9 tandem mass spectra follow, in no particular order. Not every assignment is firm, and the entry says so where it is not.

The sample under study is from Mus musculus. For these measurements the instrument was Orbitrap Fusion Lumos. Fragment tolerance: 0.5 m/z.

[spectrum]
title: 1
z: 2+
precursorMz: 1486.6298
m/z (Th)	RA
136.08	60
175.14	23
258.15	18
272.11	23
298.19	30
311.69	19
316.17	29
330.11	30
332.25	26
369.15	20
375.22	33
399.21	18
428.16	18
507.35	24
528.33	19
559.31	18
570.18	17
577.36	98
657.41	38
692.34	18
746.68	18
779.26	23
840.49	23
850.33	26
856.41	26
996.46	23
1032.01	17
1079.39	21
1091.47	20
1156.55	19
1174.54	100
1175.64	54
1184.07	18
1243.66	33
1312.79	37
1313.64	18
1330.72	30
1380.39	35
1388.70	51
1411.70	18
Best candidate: no reliable match
Precursor neutral mass: 2971.245 Da

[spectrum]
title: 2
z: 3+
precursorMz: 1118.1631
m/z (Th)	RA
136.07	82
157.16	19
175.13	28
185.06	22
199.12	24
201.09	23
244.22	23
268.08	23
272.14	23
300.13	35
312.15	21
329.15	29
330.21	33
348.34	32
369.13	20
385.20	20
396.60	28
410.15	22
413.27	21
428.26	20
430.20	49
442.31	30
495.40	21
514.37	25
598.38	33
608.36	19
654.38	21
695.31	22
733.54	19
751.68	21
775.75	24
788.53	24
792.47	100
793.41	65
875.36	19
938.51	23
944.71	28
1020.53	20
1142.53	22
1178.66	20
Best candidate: unknown
Precursor neutral mass: 3351.467 Da

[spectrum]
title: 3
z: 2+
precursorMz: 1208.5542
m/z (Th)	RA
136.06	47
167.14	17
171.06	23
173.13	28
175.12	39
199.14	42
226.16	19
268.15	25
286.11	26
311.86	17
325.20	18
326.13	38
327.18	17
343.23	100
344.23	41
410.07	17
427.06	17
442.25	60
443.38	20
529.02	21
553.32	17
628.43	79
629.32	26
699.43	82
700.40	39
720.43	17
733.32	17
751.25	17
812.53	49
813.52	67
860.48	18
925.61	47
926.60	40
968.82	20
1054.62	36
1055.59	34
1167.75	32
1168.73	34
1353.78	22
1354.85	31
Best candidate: TALPTS[Phospho]GS[Phospho]STGELELLAGEVPAR
Probability: 0.15
Alternative assignments: TALPTS[Phospho]GSS[Phospho]TGELELLAGEVPAR, 0.10; TALPTSGS[Phospho]S[Phospho]TGELELLAGEVPAR, 0.10; TALPT[Phospho]SGS[Phospho]STGELELLAGEVPAR, 0.10; something else, 0.55
Same sequence; the site is what is uncertain.
Precursor neutral mass: 2415.094 Da
Fragment matches for the first candidate: b2 at 173.13 | y1 at 175.12 | b3-H2O at 268.15 | b3 at 286.11 | y3-H2O at 325.20 | y3 at 343.23 | y4 at 442.25 | y4 M+1 at 443.38 | b6-H3PO4 or y5-H2O at 553.32 | y6 at 628.43 | y6 M+1 at 629.32 | y7 at 699.43 | y7 M+1 at 700.40 | y8 at 812.53 | y9 at 925.61 | y19-H3PO4 2+ at 968.82 | y10 at 1054.62 | y11 at 1167.75 | y13 at 1353.78

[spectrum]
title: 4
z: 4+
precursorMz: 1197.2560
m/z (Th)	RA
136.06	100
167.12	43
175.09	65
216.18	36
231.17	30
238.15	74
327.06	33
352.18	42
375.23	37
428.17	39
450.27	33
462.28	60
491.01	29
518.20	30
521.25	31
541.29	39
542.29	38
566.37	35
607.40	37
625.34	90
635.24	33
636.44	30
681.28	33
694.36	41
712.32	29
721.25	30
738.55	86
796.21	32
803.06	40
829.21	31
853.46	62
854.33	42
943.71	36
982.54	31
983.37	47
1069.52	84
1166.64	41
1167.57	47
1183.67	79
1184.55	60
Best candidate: unassigned
Precursor neutral mass: 4784.995 Da

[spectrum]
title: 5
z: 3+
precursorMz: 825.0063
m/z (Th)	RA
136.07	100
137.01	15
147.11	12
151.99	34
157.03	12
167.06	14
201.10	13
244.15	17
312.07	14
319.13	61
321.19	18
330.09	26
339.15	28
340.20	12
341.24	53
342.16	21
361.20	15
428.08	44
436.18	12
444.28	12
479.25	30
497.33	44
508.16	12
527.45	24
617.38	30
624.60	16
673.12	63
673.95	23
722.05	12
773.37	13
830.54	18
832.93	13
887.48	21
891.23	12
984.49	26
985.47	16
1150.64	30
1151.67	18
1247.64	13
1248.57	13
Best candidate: AS[Phospho]PTGTPGTT[Phospho]PPPS[Phospho]PGGGVGGAAWR
Probability: 0.40
Alternative assignments: ASPTGT[Phospho]PGTT[Phospho]PPPS[Phospho]PGGGVGGAAWR, 0.25; AS[Phospho]PTGTPGT[Phospho]TPPPS[Phospho]PGGGVGGAAWR, 0.10; ASPTGT[Phospho]PGT[Phospho]TPPPS[Phospho]PGGGVGGAAWR, 0.05; something else, 0.20
Same sequence; the site is what is uncertain.
Source protein: Serine/threonine-protein kinase BRSK1 (Brsk1, Q5RJI5)
Precursor neutral mass: 2471.997 Da
Fragment matches for the first candidate: b4-H3PO4 at 339.15 | y2 at 361.20 | y10 2+ at 444.28 | b6-H3PO4 at 497.33 | y12-H3PO4 2+ at 527.45 | y6 at 617.38 | y14-H3PO4 2+ or y13 2+ at 624.60 | y15-H3PO4 2+ or y14 2+ at 673.12 | y15 2+ at 722.05 | y8 or b16-H3PO4 2+ at 773.37 | y9 or b18-H3PO4 2+ at 830.54 | y10 at 887.48 | y19-H3PO4 2+ or y18 2+ at 891.23 | y11 at 984.49 | y11 M+1 at 985.47 | y14-H3PO4 at 1247.64 | y13 at 1248.57

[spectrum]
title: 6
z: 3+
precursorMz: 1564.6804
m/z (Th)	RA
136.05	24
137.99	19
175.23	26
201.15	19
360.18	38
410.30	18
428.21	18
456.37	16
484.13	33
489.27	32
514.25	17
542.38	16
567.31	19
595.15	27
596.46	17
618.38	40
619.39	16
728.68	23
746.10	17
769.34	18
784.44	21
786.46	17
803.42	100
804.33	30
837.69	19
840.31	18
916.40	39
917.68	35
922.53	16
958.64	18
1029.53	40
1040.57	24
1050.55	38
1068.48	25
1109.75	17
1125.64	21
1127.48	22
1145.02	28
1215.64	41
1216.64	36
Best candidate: not identified
Precursor neutral mass: 4691.019 Da

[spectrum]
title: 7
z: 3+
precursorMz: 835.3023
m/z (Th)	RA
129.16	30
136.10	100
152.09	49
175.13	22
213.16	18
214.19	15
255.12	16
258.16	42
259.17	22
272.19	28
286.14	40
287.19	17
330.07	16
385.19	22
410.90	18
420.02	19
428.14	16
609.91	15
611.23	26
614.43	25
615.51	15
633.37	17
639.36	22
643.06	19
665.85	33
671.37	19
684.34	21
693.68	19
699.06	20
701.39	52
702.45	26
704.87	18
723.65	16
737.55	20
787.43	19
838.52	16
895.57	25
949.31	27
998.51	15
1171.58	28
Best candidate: T[Phospho]NSS[Phospho]DS[Phospho]ERS[Phospho]PDLGHSTQIPR
Probability: 0.25
Alternative assignments: T[Phospho]NS[Phospho]SDS[Phospho]ERS[Phospho]PDLGHSTQIPR, 0.25; T[Phospho]NS[Phospho]S[Phospho]DSERS[Phospho]PDLGHSTQIPR, 0.25; TNS[Phospho]S[Phospho]DS[Phospho]ERS[Phospho]PDLGHSTQIPR, 0.20
Same sequence; the site is what is uncertain.
Source protein: Phosphofurin acidic cluster sorting protein 1 (Pacs1, Q8K212)
Precursor neutral mass: 2502.885 Da
Fragment matches for the first candidate: y1 at 175.13 | y2-NH3 at 255.12 | y2 at 272.19 | y3 at 385.19 | y7 2+ at 420.02 | y11 2+ at 611.23 | y5 at 614.43 | y6-NH3 at 684.34 | y6 at 701.39 | y6 M+1 at 702.45 | y13-H3PO4 2+ at 723.65 | y7 at 838.52 | y8 at 895.57

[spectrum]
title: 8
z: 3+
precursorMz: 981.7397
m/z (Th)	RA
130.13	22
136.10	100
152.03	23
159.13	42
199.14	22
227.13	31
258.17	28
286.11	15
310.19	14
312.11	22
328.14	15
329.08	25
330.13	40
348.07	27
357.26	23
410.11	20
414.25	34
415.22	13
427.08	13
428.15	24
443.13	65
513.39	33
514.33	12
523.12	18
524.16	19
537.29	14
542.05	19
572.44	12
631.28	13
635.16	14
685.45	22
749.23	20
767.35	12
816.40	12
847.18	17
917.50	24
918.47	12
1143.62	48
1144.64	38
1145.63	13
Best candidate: unassigned
Precursor neutral mass: 2942.197 Da

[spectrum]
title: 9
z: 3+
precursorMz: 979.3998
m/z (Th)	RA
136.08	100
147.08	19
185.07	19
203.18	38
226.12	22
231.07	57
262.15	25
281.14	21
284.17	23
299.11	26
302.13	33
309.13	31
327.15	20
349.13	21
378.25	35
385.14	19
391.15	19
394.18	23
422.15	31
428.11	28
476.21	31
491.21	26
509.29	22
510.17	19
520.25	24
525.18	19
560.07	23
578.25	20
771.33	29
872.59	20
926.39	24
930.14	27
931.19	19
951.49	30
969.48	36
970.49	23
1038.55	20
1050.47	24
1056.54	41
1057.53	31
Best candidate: no reliable match
Precursor neutral mass: 2935.178 Da